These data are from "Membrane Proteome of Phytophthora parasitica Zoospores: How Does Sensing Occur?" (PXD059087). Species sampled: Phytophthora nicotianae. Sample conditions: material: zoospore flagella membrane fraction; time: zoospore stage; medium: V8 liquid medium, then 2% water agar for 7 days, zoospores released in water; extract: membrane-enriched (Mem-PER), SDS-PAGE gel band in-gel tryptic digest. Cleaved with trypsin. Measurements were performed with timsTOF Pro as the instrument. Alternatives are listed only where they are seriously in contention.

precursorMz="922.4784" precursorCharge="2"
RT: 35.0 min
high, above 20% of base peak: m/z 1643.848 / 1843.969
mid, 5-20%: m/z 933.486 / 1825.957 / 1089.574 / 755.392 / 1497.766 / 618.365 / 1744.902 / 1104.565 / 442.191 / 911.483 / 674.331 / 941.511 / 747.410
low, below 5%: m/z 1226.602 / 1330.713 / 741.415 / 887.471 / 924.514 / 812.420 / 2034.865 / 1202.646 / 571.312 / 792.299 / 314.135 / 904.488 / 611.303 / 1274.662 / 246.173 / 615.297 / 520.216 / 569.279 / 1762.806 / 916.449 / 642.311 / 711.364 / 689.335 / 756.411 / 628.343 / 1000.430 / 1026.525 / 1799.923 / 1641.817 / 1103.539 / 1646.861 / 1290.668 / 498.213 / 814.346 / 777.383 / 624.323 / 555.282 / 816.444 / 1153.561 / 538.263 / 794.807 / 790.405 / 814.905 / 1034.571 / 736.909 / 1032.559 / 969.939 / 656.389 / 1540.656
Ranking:
1) VTPSEQLGVWEPFQVK (strong)
Mods: none
Calculated mass: 1842.9516 Da
Matched intensity: 72%
Bond coverage: 9 of 15
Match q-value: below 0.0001
Peak labels: 314.135 -> internal PSE | 442.191 -> internal PSEQ | 555.282 -> internal PSEQL | 618.365 -> y(5) | 642.311 -> b(6) | 747.410 -> y(6) | 755.392 -> b(7) | 812.420 -> b(8) | 911.483 -> b(9) | 916.449 -> y(7)-NH3 | 933.486 -> y(7) | 1032.559 -> y(8) | 1089.574 -> y(9) | 1202.646 -> y(10) | 1226.602 -> b(11) | 1330.713 -> y(11) | 1643.848 -> y(14) | 1744.902 -> y(15) | 1843.969 -> precursor
Probable second peptide in the scan: QISELGIYPAVDPLDSK, 2+, precursor 922.98. Ions: 571.312 -> b(5) | 741.415 -> b(7) | 1104.565 -> y(10) | 1274.662 -> y(12)